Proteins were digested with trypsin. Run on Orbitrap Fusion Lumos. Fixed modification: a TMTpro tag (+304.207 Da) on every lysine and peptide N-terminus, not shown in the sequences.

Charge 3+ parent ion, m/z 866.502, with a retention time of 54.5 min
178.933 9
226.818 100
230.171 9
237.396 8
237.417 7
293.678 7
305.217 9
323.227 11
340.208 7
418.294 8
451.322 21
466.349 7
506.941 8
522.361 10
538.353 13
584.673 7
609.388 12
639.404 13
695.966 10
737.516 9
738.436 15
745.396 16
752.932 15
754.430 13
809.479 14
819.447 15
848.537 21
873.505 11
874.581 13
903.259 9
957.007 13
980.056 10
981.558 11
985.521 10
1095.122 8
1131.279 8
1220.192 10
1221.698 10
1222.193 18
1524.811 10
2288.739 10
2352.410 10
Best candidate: KHPQQEFLQVDTSK
Confidence in the match: 0.99
Alternatives: -
PTMs: only the fixed ones
Molecular formula: C98[13C]21H192N24[15N]6O33
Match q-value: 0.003
Residues whose order the peaks leave open: P3-L8, Q9-V10
Interpreted peaks: 451.32 [y1+], 538.35 [y2+], 639.40 [y3+], 754.43 [y4+], 981.56 [y6+], 737.52 [b1+], 874.58 [b2+], 980.06 [b11++], 305.22 [cleaved tag]